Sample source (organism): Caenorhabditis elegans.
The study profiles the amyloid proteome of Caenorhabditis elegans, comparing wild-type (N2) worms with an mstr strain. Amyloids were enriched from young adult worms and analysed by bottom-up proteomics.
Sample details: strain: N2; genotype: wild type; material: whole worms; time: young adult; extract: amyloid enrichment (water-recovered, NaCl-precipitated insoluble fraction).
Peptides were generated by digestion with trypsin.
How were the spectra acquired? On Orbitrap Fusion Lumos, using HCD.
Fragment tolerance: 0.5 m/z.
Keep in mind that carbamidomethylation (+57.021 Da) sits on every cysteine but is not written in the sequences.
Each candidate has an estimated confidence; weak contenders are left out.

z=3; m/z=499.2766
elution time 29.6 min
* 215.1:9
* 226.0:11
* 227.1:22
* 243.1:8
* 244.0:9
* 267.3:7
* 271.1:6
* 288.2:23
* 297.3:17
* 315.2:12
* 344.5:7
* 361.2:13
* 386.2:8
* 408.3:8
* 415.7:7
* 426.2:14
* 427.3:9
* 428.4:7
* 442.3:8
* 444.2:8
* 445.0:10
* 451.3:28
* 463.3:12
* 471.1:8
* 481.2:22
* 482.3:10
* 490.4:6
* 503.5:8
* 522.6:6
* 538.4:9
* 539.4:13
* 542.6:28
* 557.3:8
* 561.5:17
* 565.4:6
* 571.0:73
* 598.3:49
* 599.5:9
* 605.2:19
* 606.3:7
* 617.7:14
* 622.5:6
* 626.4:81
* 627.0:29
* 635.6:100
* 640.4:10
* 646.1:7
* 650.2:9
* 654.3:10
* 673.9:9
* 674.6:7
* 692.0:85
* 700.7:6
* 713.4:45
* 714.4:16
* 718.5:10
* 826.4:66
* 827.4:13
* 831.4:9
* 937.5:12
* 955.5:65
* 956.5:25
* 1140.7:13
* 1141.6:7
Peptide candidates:
* ILEGKELDFYLR | 99%
Modifications: none
Theoretical neutral mass: 1494.8082 Da
Matched intensity: 64%
Bonds covered: 10 of 11
Residues the ladder does not order: L11-R12
Interpreted peaks: 288.2 (y2) | 451.3 (y3) | 598.3 (y4) | 713.4 (y5) | 826.4 (y6) | 955.5 (y7) | 542.6 (y8++) | 1140.7 (y9) | 571.0 (y9++) | 635.6 (y10++) | 692.0 (y11++) | 227.1 (b2) | 605.2 (b10++) | 937.5 (y7-H2O) | 626.4 (y10-H2O++) | 599.5 (y4 M+1) | 714.4 (y5 M+1) | 827.4 (y6 M+1) | 956.5 (y7 M+1) | 1141.6 (y9 M+1)